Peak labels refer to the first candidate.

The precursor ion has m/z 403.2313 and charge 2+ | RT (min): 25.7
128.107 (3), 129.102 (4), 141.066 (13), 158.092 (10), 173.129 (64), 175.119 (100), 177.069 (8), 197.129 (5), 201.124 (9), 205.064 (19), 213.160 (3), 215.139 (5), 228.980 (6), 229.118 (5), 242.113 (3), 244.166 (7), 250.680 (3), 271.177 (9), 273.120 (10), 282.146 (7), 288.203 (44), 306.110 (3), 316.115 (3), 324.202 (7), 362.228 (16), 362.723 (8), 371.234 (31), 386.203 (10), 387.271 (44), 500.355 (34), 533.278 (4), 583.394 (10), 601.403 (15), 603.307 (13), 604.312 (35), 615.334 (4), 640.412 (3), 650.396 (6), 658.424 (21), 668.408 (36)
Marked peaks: y1 = 175.119 | y2 = 288.203 | y3 = 387.271 | y4 = 500.355 | precursor-CH4SO++ = 371.234 | y6 = 658.424 | b2 = 205.064 | y5 = 601.403 | b2-CH4SO = 141.066 | y5-H2O = 583.394 | y1-NH3 = 158.092 | y2-NH3 = 271.177 | a2 = 177.069 | internal-TI-H2O = 197.129 | internal-TI = 215.139 | b3-CH4SO = 242.113 | y6-H2O = 640.412 | internal-IV = 213.160 | y4++ = 250.680 | b3 = 306.110
ID: M(ox)GTIVIR
P(correct): 90%
Alternative assignments: none in contention
Modified residues: oxidation on M1 | Theoretical neutral mass: 804.4528 Da | Error: -5.8 ppm | Intensity explained: 60% | Precursor neutral mass: 804.448 Da | Residues whose order the peaks leave open: none

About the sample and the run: The sample: organism: Metallosphaera javensis and Candidatus Micrarchaeota ARM-1; material: whole cells; treatment: co-culture with symbiont ARM-1. The protease used was trypsin. Peptides were fragmented with HCD and the spectra were recorded on Orbitrap Exploris 480.